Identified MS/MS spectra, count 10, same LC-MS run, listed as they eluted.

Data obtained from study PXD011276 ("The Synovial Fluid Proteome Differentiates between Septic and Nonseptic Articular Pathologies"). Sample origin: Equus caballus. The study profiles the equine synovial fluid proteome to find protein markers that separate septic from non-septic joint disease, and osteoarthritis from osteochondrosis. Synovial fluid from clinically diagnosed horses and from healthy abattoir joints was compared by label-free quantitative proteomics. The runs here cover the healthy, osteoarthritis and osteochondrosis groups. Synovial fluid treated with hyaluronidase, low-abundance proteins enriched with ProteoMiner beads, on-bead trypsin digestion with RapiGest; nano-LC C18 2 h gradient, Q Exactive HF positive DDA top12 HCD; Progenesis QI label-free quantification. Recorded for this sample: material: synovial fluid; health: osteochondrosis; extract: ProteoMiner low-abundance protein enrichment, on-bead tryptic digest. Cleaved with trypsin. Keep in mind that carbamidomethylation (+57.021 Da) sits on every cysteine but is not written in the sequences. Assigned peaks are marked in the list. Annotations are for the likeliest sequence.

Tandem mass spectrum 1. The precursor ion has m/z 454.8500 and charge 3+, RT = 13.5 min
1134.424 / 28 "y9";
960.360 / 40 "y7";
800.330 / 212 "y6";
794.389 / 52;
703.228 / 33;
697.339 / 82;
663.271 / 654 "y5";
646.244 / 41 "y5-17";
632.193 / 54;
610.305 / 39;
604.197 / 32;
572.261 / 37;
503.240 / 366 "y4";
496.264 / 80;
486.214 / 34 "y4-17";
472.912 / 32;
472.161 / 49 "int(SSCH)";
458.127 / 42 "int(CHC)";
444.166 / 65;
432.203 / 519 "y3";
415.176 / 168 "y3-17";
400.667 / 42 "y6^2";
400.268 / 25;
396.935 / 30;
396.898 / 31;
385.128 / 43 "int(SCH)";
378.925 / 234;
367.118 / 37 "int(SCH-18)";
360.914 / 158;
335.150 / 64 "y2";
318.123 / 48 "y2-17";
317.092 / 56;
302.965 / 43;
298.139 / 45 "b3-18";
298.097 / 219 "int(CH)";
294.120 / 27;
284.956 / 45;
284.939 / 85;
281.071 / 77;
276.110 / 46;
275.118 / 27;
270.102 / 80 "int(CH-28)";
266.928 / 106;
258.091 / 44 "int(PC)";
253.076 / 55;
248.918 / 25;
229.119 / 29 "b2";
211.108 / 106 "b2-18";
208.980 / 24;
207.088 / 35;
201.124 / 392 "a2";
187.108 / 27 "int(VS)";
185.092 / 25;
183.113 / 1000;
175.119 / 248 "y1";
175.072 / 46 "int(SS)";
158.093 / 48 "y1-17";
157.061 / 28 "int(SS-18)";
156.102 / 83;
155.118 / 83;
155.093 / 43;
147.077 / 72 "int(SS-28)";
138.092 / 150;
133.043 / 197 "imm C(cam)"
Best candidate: EVSSCHCAPCR
Probability correct: 99%
Formula: C51H83N19O19S3
Theoretical neutral mass: 1361.5275 Da
Precursor mass error: +0.5 ppm
Measured neutral mass: 1361.528 Da
Probable second peptide in the scan: IPSNPSHR [z=2] - y4 496.264, y5 610.305, y6 697.339, y7 794.389

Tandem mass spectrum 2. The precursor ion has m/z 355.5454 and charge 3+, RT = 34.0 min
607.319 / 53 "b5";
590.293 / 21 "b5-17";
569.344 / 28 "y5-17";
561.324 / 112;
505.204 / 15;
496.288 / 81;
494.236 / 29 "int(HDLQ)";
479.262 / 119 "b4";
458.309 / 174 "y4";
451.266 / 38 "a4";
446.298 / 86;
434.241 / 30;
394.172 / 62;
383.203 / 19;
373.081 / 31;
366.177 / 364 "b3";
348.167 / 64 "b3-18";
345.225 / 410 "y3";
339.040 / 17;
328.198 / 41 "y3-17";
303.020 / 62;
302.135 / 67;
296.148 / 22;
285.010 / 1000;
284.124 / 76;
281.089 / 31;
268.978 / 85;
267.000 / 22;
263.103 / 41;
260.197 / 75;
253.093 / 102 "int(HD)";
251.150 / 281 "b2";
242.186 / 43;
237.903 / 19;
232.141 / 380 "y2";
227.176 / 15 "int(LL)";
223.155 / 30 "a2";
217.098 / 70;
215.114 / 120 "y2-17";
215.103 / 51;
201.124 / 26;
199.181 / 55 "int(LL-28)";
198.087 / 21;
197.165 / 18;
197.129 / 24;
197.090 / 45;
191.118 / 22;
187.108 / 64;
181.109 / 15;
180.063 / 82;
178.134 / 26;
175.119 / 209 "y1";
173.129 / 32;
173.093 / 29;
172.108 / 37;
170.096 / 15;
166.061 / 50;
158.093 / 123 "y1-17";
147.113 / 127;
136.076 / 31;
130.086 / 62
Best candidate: LHDLQLLGR
Probability correct: 99%
Formula: C47H81N15O13
Theoretical neutral mass: 1063.6138 Da
Precursor mass error: +0.5 ppm
Measured neutral mass: 1063.614 Da

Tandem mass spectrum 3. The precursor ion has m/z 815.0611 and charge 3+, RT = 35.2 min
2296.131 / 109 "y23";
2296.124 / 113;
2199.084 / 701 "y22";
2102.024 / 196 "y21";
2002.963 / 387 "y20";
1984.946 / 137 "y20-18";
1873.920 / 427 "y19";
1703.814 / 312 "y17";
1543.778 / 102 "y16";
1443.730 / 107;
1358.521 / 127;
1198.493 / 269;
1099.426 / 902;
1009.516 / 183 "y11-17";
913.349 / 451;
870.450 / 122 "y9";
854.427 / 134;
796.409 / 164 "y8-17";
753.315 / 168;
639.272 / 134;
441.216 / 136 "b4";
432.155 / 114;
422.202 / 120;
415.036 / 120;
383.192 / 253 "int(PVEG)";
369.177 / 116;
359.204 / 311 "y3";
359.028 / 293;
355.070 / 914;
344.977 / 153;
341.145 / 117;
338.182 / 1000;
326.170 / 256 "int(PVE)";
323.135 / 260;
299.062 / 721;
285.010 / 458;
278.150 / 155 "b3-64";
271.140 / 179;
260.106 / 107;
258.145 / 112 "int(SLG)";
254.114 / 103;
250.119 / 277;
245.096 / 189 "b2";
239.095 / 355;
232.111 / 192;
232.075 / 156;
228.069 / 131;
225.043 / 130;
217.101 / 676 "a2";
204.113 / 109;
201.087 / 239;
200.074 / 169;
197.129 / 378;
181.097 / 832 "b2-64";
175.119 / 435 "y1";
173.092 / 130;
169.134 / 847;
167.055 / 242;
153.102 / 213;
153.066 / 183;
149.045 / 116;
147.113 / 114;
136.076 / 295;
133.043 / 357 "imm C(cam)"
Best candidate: M[Oxidation]PPVEGICTSESLGVGPGGSRPSR
Probability correct: 90%
Formula: C100H167N31O36S2
Theoretical neutral mass: 2442.1631 Da
Precursor mass error: -0.7 ppm
Measured neutral mass: 2442.161 Da

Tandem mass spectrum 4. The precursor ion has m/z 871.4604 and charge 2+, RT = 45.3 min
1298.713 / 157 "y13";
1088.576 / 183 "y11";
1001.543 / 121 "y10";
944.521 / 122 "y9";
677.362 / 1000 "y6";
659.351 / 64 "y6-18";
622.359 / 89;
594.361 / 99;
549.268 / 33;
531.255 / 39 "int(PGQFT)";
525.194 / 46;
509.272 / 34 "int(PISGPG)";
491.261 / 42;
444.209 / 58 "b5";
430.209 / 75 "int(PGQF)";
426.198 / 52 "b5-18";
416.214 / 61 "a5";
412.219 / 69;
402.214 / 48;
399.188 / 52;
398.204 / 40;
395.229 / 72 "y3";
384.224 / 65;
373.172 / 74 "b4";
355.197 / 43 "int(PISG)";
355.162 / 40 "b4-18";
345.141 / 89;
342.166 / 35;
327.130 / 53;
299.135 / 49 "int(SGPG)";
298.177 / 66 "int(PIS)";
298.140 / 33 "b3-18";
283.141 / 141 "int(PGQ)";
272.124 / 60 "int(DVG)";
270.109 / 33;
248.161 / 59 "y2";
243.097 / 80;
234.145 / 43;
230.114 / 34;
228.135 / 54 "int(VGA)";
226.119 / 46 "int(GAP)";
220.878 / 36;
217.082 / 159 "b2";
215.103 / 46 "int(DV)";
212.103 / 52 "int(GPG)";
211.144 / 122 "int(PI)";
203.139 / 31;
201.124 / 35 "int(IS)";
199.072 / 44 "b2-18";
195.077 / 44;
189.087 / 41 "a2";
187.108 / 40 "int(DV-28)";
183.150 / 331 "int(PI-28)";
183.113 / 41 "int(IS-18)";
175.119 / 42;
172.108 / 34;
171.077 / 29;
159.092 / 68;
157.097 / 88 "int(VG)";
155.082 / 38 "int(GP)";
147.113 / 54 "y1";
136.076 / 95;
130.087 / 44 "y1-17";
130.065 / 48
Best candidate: TDVGAPISGPGIPGQFTK
Probability correct: 99%
Formula: C78H124N20O25
Theoretical neutral mass: 1740.9046 Da
Precursor mass error: +0.9 ppm
Measured neutral mass: 1740.906 Da

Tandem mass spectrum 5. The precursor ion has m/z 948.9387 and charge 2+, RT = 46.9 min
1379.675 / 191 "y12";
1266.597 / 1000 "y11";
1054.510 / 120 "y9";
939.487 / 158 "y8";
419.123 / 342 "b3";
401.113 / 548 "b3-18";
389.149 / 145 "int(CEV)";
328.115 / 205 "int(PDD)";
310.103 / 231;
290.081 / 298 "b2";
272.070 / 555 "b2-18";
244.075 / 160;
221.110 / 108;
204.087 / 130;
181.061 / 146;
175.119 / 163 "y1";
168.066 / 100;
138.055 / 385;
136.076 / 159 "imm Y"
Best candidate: ECEVLPDDTVSSLYNR
Probability correct: 90%
Formula: C79H125N21O31S
Theoretical neutral mass: 1895.8571 Da
Precursor mass error: +3.0 ppm
Measured neutral mass: 1895.863 Da

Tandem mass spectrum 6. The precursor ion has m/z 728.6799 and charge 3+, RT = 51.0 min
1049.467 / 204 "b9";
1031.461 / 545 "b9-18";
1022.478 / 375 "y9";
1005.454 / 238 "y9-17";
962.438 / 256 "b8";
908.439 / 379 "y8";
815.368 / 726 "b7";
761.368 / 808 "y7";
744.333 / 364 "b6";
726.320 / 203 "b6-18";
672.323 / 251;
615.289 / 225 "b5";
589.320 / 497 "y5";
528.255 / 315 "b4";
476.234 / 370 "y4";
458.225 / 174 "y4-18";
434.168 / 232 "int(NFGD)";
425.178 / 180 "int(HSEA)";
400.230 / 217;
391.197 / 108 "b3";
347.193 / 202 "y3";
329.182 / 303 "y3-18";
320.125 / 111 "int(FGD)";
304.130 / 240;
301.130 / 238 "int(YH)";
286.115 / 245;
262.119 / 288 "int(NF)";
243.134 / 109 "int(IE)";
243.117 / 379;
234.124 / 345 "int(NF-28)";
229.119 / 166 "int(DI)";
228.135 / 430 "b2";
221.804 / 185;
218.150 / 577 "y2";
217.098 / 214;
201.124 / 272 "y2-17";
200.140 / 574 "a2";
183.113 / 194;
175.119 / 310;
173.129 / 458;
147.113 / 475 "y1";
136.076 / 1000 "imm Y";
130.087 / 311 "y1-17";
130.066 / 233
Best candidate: NLYHSEAFSINFGDIEEAK
Probability correct: 99%
Formula: C98H142N24O33
Theoretical neutral mass: 2183.0171 Da
Precursor mass error: +0.3 ppm
Measured neutral mass: 2183.018 Da

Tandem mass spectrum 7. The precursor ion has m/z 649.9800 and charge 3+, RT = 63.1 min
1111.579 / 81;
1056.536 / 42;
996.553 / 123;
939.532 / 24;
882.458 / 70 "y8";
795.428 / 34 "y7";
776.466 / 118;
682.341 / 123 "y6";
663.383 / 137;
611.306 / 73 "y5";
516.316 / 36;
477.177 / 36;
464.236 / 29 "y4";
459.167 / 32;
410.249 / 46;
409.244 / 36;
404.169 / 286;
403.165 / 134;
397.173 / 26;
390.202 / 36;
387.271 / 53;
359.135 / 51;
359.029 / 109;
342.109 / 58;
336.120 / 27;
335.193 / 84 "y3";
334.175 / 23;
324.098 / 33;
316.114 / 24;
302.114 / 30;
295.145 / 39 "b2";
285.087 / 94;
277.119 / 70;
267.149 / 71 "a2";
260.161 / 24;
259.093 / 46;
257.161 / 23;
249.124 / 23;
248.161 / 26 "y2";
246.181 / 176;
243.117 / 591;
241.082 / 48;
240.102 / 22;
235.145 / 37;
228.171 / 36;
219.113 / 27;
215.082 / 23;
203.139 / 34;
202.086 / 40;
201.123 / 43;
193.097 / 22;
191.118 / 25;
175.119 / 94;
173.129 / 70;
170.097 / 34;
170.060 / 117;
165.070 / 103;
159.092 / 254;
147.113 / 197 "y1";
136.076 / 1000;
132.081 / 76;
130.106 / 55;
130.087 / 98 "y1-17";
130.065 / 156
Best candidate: FFEEGVEEVSLAFESTK
Probability correct: 99%
Formula: C89H130N18O31
Theoretical neutral mass: 1946.9149 Da
Precursor mass error: +1.7 ppm
Measured neutral mass: 1946.918 Da

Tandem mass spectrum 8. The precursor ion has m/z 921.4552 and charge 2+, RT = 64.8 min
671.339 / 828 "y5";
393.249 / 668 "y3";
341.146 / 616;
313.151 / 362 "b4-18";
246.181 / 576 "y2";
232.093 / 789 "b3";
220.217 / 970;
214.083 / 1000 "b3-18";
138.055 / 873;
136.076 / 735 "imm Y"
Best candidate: SGSVANNWIEIYDFVK
Probability correct: 90%
Formula: C85H124N20O26
Theoretical neutral mass: 1840.8996 Da
Precursor mass error: -2.0 ppm
Measured neutral mass: 1840.896 Da

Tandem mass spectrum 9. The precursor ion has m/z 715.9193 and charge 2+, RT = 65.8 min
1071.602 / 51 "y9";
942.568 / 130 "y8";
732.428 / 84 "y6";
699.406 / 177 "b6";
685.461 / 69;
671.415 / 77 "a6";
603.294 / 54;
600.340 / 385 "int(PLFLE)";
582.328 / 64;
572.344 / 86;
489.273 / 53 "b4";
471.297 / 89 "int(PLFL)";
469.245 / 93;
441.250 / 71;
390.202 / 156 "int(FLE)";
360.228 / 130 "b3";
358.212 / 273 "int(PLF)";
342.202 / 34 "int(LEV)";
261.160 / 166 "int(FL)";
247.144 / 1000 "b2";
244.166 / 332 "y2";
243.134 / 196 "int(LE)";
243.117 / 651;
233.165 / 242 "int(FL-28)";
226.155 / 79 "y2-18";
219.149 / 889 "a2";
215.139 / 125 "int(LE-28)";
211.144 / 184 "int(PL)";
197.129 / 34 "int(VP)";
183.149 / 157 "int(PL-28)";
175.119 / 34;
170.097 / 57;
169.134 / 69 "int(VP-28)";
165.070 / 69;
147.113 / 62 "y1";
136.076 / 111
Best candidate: VFLEPLFLEVPK
Probability correct: 99%
Formula: C72H111N13O17
Theoretical neutral mass: 1429.8221 Da
Precursor mass error: +1.4 ppm
Measured neutral mass: 1429.824 Da

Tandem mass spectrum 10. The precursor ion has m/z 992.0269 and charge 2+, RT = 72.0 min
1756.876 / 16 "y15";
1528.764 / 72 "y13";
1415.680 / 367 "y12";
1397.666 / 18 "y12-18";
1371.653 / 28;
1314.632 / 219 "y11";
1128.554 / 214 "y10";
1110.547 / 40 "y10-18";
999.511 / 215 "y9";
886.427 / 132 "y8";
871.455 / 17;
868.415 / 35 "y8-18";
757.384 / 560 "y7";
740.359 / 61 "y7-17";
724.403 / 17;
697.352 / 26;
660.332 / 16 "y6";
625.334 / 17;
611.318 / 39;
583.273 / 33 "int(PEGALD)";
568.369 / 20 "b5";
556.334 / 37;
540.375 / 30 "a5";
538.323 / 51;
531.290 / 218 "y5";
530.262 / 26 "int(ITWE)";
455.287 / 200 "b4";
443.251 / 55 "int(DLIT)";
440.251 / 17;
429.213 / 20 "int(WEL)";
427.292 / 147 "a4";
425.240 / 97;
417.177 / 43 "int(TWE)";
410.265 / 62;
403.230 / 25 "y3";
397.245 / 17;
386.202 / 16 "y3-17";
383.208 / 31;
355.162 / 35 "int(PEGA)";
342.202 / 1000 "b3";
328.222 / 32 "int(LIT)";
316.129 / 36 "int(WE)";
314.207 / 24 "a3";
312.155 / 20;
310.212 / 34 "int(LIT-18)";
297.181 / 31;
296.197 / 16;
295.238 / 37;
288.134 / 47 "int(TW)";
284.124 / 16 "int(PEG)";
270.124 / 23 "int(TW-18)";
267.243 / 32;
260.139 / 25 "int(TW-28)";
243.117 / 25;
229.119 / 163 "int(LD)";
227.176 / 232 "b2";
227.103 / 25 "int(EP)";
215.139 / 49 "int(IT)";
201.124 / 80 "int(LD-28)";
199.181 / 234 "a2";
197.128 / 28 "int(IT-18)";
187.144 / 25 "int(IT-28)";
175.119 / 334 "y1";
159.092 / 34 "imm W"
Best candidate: LLDLITWELEPEGALDR
Probability correct: 99%
Formula: C90H143N21O29
Theoretical neutral mass: 1982.0361 Da
Precursor mass error: +1.6 ppm
Measured neutral mass: 1982.039 Da